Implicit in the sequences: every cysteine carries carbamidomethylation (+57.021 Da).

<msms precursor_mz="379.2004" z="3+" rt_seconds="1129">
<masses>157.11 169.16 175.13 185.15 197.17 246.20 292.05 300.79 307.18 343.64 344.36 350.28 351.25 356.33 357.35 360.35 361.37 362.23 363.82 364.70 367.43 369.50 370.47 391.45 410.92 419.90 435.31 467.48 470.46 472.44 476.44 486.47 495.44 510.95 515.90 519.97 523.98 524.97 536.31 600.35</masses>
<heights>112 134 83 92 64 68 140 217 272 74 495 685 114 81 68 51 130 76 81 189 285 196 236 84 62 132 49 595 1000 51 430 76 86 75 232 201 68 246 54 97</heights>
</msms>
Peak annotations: 175.13 [y1 +R], 246.20 [y2 +A], 600.35 [y5 +PEQ], 300.79 [y5^2+], 419.90 [y7^2+ +HT], 476.44 [y8^2+ +L], 524.97 [y9^2+ +P], 350.28 [y9^3+], 185.15 [b2 +SP], 435.31 [b4 +LH], 536.31 [b5 +T], 356.33 [y3-H2O], 410.92 [y7-H2O^2+], 467.48 [y8-H2O^2+], 472.44 [b9-H2O^2+], 157.11 [a2 or y1-H2O]
Hits: {"SPLHTPEQAR": 0.99}
Error: +1.1 ppm | Matched intensity: 41% | Backbone bonds with an ion: 7 of 9 | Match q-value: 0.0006

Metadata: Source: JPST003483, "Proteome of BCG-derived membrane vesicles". The sample originates from Mycobacterium tuberculosis variant bovis BCG. Recorded for this sample: strain: BCG; material: membrane vesicles; extract: SDS-PAGE in-gel tryptic digest. The sample was digested using trypsin. MS used: LTQ Orbitrap Velos Pro. MS2 resolution: low (0.5 m/z tolerance).